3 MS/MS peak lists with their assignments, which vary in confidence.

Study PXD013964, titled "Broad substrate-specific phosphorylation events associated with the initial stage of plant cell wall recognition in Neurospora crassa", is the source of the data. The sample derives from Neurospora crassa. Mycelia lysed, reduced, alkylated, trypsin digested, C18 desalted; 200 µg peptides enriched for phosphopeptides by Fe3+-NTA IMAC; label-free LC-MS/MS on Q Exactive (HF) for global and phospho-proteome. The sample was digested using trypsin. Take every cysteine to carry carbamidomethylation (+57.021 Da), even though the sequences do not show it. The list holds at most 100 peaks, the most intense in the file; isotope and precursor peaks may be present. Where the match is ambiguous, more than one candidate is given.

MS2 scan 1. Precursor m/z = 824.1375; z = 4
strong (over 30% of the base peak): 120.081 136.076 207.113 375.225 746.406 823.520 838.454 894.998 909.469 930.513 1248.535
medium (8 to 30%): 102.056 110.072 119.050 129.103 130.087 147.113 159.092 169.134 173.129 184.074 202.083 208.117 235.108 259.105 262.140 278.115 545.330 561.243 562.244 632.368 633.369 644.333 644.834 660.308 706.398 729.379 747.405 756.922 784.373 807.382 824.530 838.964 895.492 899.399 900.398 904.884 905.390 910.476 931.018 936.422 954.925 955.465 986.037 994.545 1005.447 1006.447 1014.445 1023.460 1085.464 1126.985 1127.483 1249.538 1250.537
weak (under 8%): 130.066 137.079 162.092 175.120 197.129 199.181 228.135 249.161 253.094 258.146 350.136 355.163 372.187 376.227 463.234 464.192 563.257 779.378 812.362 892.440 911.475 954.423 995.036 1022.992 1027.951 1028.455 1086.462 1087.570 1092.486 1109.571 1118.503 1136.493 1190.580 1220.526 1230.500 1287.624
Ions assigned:
- imm E, 102.06
- imm H, 110.07
- imm F, 120.08
- y1-H2O, 129.10
- y1-NH3, 130.09
- imm Y, 136.08
- imm Y iso1, 137.08
- y1, 147.11
- imm W, 159.09
- NS-H2O internal, 184.07
- NS internal, 202.08
- a2, 207.11
- a2 iso1, 208.12
- b2, 235.11
- HD internal, 253.09
- SGI internal, 258.15
- NSG internal, 259.11
- y2, 262.14
- YN internal, 278.12
- b3, 350.14
- NSGI internal, 372.19
- y3, 375.23
- y3 iso1, 376.23
- PLHD internal, 463.23
- PGHGD internal, 464.19
- y5, 545.33
- PPGHGD internal, 561.24
- PPGHGD internal iso1, 562.24
- PGHGDV internal, 563.26
- y6, 632.37
- y6 iso1, 633.37
- y7-NH3, 729.38
- y7, 746.41
- y7 iso1, 747.41
- b7, 784.37
- y8-NH3, 892.44
- b8, 899.40
- b8 iso1, 900.40
- b16++, 904.88
- b16++ iso1, 905.39
- y8, 909.47
- y8 iso1, 910.48
- y8 iso2, 911.48
- b17++, 954.42
- b17++ iso1, 954.93
- y19++, 1022.99
- b18++, 1027.95
- b18++ iso1, 1028.46
- b9, 1085.46
- b9 iso1, 1086.46
- b19++, 1092.49
- y10, 1109.57
- b20-H2O++, 1126.99
- b20-H2O++ iso1, 1127.48
- b10, 1248.54
- b10 iso1, 1249.54
- b10 iso2, 1250.54
Match: SFDSPLHDWYPPGHGDVFESLYNSGILDK with an M+1 precursor (prob. 0.99)
Backbone bonds with an ion: 17 of 28
Protein: UTP--glucose-1-phosphate uridylyltransferase (NCU02797, Q7SEL5)
Residues the ladder does not order: S1-F2, S4-H7, P11-D16, S20-L21, G25-I26

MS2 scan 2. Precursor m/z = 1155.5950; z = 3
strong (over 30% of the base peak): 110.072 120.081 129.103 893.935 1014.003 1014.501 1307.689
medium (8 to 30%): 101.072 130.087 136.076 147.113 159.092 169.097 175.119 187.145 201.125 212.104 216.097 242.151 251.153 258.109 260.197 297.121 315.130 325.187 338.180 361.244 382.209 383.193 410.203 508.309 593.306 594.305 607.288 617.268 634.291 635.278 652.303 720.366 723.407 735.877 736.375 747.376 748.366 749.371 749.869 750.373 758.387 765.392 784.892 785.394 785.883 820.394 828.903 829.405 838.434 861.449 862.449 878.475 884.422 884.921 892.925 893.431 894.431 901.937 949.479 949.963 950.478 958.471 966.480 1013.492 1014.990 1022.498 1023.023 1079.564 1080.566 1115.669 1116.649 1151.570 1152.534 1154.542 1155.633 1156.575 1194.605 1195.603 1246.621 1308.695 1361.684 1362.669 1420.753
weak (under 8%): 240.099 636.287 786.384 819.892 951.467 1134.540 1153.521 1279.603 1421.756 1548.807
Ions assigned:
- a1, 101.07
- imm H, 110.07
- imm F, 120.08
- y1-H2O, 129.10
- y1-NH3, 130.09
- y1, 147.11
- IS internal, 201.13
- NT internal, 216.10
- b2-H2O, 240.10
- LQ internal, 242.15
- b2, 258.11
- y2, 260.20
- b3-H2O, 297.12
- b3, 315.13
- ISH internal, 338.18
- y3, 361.24
- b7++, 383.19
- b4-H2O, 410.20
- y4, 508.31
- b6-H2O, 634.29
- b6-NH3, 635.28
- b6-NH3 iso1, 636.29
- b6, 652.30
- y6, 723.41
- b7-H2O, 747.38
- b7-NH3, 748.37
- b7-NH3 iso1, 749.37
- b14-NH3++, 749.87
- b14-NH3++ iso1, 750.37
- b14++, 758.39
- b7, 765.39
- b15-H2O++, 784.89
- b15-NH3++, 785.39
- b16-NH3++, 828.90
- b16-NH3++ iso1, 829.41
- y7, 838.43
- b8-NH3, 861.45
- b8-NH3 iso1, 862.45
- b8, 878.48
- b17-H2O++, 892.93
- b17-NH3++, 893.43
- b17-NH3++ iso1, 893.94
- b17-NH3++ iso2, 894.43
- b17++, 901.94
- y8-NH3, 949.48
- b18-NH3++, 949.96
- y8-NH3 iso1, 950.48
- b18++, 958.47
- y8, 966.48
- b19-H2O++, 1013.49
- b19-NH3++, 1014.00
- b19-NH3++ iso1, 1014.50
- b19++, 1022.50
- y9, 1079.56
- y9 iso1, 1080.57
- b11-NH3, 1134.54
- b11, 1151.57
- y10, 1194.61
- y10 iso1, 1195.60
- b12-H2O, 1246.62
- y11, 1307.69
- y11 iso1, 1308.70
- b13-NH3, 1361.68
- b25-NH3++, 1362.67
- y12, 1420.75
- y12 iso1, 1421.76
- y13, 1548.81
Match: QEGISHLLSEGLNHASELQILDLQDNTFTLK with an M+1 precursor (prob. 0.99)
Backbone bonds with an ion: 20 of 30
Protein: Ran GTPase activating protein 1 (NCU03207, Q7SGW2)
Residues the ladder does not order: Q1-E2, I4-H6, S9-G11, L12-H14, A15-E17, N26-T27

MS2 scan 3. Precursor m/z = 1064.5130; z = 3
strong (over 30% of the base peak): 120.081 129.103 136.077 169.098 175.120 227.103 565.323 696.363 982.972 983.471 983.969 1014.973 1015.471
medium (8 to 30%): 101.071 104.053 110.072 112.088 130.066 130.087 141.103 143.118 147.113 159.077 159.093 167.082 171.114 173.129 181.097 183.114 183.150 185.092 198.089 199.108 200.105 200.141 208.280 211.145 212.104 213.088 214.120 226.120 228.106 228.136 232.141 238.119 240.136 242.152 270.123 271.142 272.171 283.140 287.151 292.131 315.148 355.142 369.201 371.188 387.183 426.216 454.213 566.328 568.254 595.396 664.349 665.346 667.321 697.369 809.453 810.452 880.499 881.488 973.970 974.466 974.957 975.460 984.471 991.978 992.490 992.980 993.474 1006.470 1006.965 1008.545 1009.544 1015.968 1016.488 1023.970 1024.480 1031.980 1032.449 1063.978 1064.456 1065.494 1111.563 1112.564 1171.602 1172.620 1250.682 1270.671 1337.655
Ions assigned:
- a1, 101.07
- imm M, 104.05
- imm H, 110.07
- imm R-NH3, 112.09
- imm Y, 136.08
- imm W, 159.09
- y1, 175.12
- y2, 232.14
- GVN internal, 271.14
- PAN internal, 283.14
- a2, 287.15
- b2, 315.15
- b3-NH3, 355.14
- y3, 369.20
- b4-NH3, 454.21
- y5, 565.32
- y5 iso1, 566.33
- b5-NH3, 568.25
- b6-NH3, 667.32
- y6, 696.36
- y6 iso1, 697.37
- y7, 809.45
- y7 iso1, 810.45
- y9, 1008.55
- y9 iso1, 1009.54
- y10, 1171.60
- y11, 1270.67
Match: QWGVNVQCLSGS(+79.97)PANLQVYQAIMPVHGR with an M+2 precursor (prob. 0.70) or QWGVNVQCLS(+79.97)GSPANLQVYQAIMPVHGR with an M+2 precursor (prob. 0.20)
Localization is not certain.
Protein: Serine hydroxymethyltransferase, cytosolic (for, P34898)